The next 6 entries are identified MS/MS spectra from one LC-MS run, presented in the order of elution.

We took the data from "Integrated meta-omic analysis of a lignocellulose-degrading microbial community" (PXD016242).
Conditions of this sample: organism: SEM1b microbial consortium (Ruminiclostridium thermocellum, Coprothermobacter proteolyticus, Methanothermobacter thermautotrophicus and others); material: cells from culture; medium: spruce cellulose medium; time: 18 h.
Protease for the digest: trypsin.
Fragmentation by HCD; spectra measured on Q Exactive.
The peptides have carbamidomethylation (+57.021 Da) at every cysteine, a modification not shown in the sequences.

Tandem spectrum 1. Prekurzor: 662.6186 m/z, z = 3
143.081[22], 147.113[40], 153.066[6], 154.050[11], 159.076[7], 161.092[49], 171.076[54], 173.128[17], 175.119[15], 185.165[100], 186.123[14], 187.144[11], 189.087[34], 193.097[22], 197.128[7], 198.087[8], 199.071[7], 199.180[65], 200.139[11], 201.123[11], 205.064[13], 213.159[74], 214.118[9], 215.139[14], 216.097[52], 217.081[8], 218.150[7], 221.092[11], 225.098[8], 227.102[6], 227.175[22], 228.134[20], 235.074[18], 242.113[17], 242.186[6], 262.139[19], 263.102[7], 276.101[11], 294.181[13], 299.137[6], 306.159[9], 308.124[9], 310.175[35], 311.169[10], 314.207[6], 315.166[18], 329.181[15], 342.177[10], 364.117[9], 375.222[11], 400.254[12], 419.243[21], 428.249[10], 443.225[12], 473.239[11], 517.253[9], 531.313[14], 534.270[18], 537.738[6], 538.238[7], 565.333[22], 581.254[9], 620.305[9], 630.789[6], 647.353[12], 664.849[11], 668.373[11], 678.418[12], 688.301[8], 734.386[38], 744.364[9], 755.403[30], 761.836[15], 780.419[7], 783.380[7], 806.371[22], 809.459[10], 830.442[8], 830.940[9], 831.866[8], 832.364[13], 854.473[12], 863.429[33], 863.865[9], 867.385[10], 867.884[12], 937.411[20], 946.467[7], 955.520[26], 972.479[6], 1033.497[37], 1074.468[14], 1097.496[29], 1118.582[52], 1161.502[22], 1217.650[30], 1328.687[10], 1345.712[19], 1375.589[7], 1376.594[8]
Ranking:
#1 TSAGM[Oxidation]FDVSHMGEFYYK	confident
Fragment ions:
* 171.076 = b2-H2O
* 216.097 = internal SAG
* 161.092 = a2
* 147.113 = y1
* 310.175 = y2
* 189.087 = b2
* 806.371 = y6
* 1161.502 = y9
* 937.411 = y7
* 242.113 = b3-H2O
* 761.836 = y12++
* 1074.468 = y8
* 832.364 = y14-CH4SO++ 13C
* 276.101 = internal AGM[Oxidation]
* 473.239 = y3
* 863.865 = y14++
* 581.254 = y9++
* 620.305 = y4
* 688.301 = y11++
* 831.866 = y14-CH4SO++
* 198.087 = internal SAG-H2O
* 1376.594 = y11 13C
* 1375.589 = y11
* 538.238 = y8++ 13C
* 537.738 = y8++
* 630.789 = y10++
* 299.137 = b4-H2O
Probable second peptide in the scan: VLITNVQVYTVSHGVIDK/3 at m/z 662.37, with b2 213.159, y2 262.139, y3 375.222, y5 531.313, y6 668.373, y7 755.403, y8 854.473, y9 955.520, y10 1118.582, y11 1217.650, y12 1345.712

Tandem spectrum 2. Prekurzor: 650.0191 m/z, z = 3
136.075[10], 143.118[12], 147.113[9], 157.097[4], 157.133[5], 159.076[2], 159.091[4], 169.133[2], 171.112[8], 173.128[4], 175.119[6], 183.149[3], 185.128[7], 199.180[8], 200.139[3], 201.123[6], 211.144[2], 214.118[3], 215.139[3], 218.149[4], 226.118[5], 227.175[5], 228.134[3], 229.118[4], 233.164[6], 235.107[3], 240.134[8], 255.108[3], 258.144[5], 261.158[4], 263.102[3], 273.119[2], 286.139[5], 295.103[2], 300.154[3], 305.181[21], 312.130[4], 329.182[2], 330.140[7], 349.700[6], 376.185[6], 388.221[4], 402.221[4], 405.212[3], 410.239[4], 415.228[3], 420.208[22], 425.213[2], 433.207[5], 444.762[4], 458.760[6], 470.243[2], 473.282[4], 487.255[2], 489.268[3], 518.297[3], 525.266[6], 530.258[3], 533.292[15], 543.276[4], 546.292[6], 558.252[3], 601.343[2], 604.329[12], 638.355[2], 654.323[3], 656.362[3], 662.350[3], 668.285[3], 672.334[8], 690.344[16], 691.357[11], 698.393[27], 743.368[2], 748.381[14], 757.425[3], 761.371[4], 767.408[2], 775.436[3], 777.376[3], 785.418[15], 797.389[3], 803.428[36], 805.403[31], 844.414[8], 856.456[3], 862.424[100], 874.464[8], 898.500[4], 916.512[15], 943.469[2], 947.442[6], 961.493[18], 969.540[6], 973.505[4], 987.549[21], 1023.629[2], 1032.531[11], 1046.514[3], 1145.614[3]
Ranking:
#1 EKGIDFILAVGGGSAIDSAK	confident
Fragment ions:
* 862.424 = y10
* 803.428 = b7
* 805.403 = y9
* 420.208 = y4
* 987.549 = b9
* 305.181 = y3
* 961.493 = y11
* 690.344 = b6
* 916.512 = b8
* 785.418 = b7-H2O
* 533.292 = y5
* 748.381 = y8
* 604.329 = y6
* 143.118 = internal GI-CO
* 691.357 = y7
* 1032.531 = y12
* 147.113 = y1
* 199.180 = internal IL-CO
* 844.414 = y10-H2O
* 171.112 = internal GI
* 672.334 = b6-H2O
* 240.134 = b2-H2O
* 185.128 = internal LA
* 376.185 = internal IDF
* 969.540 = b9-H2O
* 233.164 = internal FI-CO
* 525.266 = b5-H2O
* 458.760 = b8++
* 201.123 = y2-NH3
* 258.144 = b2
* 433.207 = internal GIDF
* 227.175 = internal IL
* 157.133 = internal LA-CO
* 286.139 = internal GID
* 898.500 = b8-H2O
* 261.158 = internal FI
* 229.118 = internal ID
* 218.149 = y2
* 410.239 = b4-H2O
* 157.097 = internal VG
* 543.276 = b5
* 402.221 = b7++
* 263.102 = internal DF
* 300.154 = internal AID
* 200.139 = y2-H2O
* 228.134 = internal AVG
* 1145.614 = y13
* 775.436 = a7
* 235.107 = internal DF-CO
* 662.350 = a6
* 214.118 = internal VGG
* 489.268 = internal IDFI
* 329.182 = internal GSAI
* 159.076 = internal SA
* 273.119 = internal GGSA

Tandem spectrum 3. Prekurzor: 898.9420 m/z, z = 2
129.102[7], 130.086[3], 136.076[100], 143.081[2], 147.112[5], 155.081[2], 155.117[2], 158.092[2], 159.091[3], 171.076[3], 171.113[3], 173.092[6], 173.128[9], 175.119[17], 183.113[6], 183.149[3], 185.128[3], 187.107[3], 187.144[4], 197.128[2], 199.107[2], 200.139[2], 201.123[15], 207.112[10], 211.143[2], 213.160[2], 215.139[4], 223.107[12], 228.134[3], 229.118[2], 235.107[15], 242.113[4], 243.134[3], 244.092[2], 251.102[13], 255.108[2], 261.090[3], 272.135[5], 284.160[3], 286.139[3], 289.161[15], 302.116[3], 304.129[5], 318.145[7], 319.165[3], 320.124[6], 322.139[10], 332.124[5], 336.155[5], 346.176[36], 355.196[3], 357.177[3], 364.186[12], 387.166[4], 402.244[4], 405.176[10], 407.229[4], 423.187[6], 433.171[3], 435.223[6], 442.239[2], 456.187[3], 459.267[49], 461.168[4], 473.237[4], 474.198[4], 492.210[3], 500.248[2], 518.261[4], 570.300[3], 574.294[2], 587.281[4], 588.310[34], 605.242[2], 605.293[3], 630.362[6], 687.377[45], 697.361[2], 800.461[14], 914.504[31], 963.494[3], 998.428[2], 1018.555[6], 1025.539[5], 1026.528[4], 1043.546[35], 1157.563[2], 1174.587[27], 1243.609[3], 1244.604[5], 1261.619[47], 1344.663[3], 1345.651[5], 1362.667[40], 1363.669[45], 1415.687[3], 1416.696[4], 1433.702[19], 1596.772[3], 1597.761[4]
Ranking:
#1 LSYATSMENIVEGLNR	confident
Fragment ions:
* 136.076 = immonium Y
* 459.267 = y4
* 1261.619 = y11
* 687.377 = y6
* 1363.669 = y12 13C
* 1362.667 = y12
* 346.176 = b3-H2O
* 1043.546 = y9
* 588.310 = y5
* 914.504 = y8
* 1174.587 = y10
* 1433.702 = y13
* 175.119 = y1
* 289.161 = y2
* 201.123 = b2
* 235.107 = internal YA
* 800.461 = y7
* 251.102 = internal SY
* 364.186 = b3
* 223.107 = internal SY-CO
* 322.139 = internal SYA
* 207.112 = internal YA-CO
* 173.128 = a2
* 318.145 = internal YAT-H2O
* 435.223 = b4
* 423.187 = internal SYAT
* 173.092 = internal AT
* 183.113 = b2-H2O
* 272.135 = y2-NH3
* 1345.651 = y12-NH3
* 336.155 = internal YAT
* 1025.539 = y9-H2O
* 1244.604 = y11-H2O 13C
* 304.129 = internal SYA-H2O
* 1026.528 = y9-NH3
* 518.261 = b5-H2O
* 402.244 = y3
* 407.229 = a4
* 1416.696 = y13-H2O 13C
* 228.134 = internal NI
* 1596.772 = y14
* 605.293 = b6-H2O
* 1243.609 = y11-H2O
* 261.090 = internal ME
* 1415.687 = y13-H2O
* 1344.663 = y12-H2O
* 171.113 = internal GL
* 570.300 = y5-H2O
* 286.139 = internal VEG
* 357.177 = internal ENI
* 1157.563 = y10-NH3
* 155.081 = internal AT-H2O
* 442.239 = y4-NH3
* 229.118 = internal VE
* 158.092 = y1-NH3
* 200.139 = internal NI-CO
* 213.160 = internal IV
* 244.092 = internal EN

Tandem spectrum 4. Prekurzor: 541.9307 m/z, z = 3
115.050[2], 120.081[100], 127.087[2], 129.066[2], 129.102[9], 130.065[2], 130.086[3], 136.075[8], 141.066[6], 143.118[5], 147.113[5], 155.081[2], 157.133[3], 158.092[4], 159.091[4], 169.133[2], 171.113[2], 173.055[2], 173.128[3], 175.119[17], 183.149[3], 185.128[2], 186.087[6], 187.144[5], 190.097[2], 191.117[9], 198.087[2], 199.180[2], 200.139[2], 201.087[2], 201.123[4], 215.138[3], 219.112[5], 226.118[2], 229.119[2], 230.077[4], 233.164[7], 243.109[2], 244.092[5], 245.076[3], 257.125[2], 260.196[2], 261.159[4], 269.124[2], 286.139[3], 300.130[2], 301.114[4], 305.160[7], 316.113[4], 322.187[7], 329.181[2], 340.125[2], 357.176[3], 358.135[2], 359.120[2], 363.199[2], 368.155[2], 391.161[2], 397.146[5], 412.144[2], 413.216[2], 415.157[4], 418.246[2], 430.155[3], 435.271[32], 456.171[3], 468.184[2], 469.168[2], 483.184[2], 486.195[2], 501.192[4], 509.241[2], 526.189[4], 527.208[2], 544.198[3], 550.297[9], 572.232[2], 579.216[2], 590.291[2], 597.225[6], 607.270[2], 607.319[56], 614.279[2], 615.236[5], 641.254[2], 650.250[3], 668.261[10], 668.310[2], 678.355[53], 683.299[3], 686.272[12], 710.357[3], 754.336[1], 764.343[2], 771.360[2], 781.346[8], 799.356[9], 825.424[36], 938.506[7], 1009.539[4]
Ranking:
#1 GGAGGDEAALFAGDLFR	confident
Fragment ions:
* 120.081 = immonium F
* 607.319 = y5
* 678.355 = y6
* 825.424 = y7
* 435.271 = y3
* 175.119 = y1
* 686.272 = b9
* 668.261 = b9-H2O
* 191.117 = internal FA-CO
* 799.356 = b10
* 550.297 = y4
* 781.346 = b10-H2O
* 305.160 = y2-NH3
* 233.164 = internal LF-CO
* 938.506 = y8
* 322.187 = y2
* 597.225 = b8-H2O
* 186.087 = b3
* 615.236 = b8
* 244.092 = internal AGD
* 219.112 = internal FA
* 397.146 = b6-H2O
* 158.092 = a3
* 201.123 = internal DL-CO
* 316.113 = internal DEA
* 301.114 = internal AGGD
* 261.159 = internal LF
* 415.157 = b6
* 230.077 = internal GGD
* 526.189 = b7-H2O
* 1009.539 = y9
* 157.133 = internal AL-CO
* 544.198 = b7
* 286.139 = internal GDL
* 357.176 = internal AGDL
* 245.076 = internal DE
* 115.050 = b2
* 201.087 = internal EA
* 129.066 = internal GA
* 185.128 = internal AL
* 229.119 = internal DL
* 173.055 = internal GD
* 771.360 = a10
* 418.246 = y3-NH3
* 391.161 = internal FAGD
* 243.109 = b4
* 413.216 = y7++
* 590.291 = y5-NH3
* 359.120 = internal GGDE
* 300.130 = b5

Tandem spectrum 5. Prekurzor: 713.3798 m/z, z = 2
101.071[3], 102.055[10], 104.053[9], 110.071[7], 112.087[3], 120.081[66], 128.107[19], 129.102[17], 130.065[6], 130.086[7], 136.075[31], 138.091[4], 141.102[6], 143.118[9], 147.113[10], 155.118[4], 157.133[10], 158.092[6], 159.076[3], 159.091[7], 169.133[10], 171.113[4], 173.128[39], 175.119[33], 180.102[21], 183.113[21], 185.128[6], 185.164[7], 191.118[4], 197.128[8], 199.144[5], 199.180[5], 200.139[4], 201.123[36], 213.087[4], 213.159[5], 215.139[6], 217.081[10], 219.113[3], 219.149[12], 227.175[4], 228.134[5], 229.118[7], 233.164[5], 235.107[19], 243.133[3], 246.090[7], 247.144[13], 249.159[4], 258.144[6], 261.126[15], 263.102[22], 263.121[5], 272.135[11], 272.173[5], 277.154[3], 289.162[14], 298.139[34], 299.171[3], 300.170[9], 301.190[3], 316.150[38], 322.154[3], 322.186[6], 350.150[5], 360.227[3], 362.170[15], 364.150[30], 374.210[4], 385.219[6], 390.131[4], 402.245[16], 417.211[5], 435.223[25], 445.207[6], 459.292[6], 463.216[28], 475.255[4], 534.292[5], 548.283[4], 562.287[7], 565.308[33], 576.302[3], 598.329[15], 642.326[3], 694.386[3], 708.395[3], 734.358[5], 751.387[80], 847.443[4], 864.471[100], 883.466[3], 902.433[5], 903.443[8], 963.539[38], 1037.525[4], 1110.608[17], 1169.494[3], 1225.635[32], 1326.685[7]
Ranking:
#1 VTDFVIWYLNR	confident
Fragment ions:
* 864.471 = y6
* 751.387 = y5
* 120.081 = immonium F
* 173.128 = a2
* 963.539 = y7
* 316.150 = b3
* 201.123 = b2
* 298.139 = b3-H2O
* 565.308 = y4
* 175.119 = y1
* 1225.635 = y9
* 136.075 = immonium Y
* 364.150 = internal TDF
* 463.216 = b4
* 435.223 = a4
* 263.102 = internal DF
* 183.113 = b2-H2O
* 235.107 = internal DF-CO
* 1110.608 = y8
* 402.245 = y3
* 362.170 = internal DFV
* 289.162 = y2
* 247.144 = internal FV
* 219.149 = internal FV-CO
* 272.135 = y2-NH3
* 217.081 = internal TD
* 300.170 = internal IW
* 562.287 = b5
* 159.091 = immonium W
* 185.164 = internal VI-CO
* 1326.685 = y10
* 158.092 = y1-NH3
* 445.207 = b4-H2O
* 385.219 = y3-NH3
* 734.358 = y5-NH3
* 228.134 = internal LN
* 272.173 = internal IW-CO
* 534.292 = a5
* 350.150 = internal WY
* 213.159 = internal VI
* 249.159 = internal YL-CO
* 200.139 = internal LN-CO
* 548.283 = y4-NH3
* 847.443 = y6-NH3
* 475.255 = internal DFVI
* 277.154 = internal YL
* 360.227 = internal FVI
* 322.154 = internal WY-CO
* 112.087 = immonium R-NH3

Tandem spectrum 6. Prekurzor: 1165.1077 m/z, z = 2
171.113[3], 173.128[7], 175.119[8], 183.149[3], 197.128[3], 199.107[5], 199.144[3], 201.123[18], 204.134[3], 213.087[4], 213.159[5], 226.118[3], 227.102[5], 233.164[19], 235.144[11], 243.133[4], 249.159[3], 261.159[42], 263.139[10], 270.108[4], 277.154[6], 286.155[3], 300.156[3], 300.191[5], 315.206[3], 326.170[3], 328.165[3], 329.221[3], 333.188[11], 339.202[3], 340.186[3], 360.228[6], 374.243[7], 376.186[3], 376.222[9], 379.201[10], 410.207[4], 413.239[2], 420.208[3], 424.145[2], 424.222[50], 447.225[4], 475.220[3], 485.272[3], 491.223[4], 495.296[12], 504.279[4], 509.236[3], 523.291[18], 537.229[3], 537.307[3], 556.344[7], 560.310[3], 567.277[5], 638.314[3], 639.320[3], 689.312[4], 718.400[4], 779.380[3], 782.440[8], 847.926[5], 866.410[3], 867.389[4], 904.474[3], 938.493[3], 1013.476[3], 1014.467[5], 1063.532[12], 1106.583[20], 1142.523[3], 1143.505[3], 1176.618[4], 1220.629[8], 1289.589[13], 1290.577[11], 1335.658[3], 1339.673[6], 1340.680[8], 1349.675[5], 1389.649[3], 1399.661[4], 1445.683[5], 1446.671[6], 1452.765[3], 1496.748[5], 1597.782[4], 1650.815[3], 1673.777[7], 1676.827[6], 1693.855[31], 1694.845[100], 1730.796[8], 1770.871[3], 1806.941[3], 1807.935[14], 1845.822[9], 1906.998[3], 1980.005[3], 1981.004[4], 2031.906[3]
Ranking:
#1 FLYVIPTFQNPAGYTLSLER	fairly confident
Fragment ions:
* 1694.845 = b15-H2O
* 424.222 = b3
* 261.159 = b2
* 1693.855 = y15
* 1106.583 = y10
* 233.164 = a2
* 201.123 = internal LS
* 523.291 = b4
* 1807.935 = b16-H2O
* 495.296 = a4
* 235.144 = internal YV-CO
* 263.139 = internal YV
* 376.222 = internal LYV
* 1220.629 = y11
* 175.119 = y1
* 173.128 = internal LS-CO
* 277.154 = internal LY
* 1676.827 = y15-NH3
* 199.107 = internal PT
* 213.159 = internal VI
* 243.133 = internal LE
* 504.279 = y4
* 491.223 = internal TFQN
* 249.159 = internal LY-CO
* 938.493 = y8
* 1806.941 = y16
* 226.118 = internal PAG
* 171.113 = internal PT-CO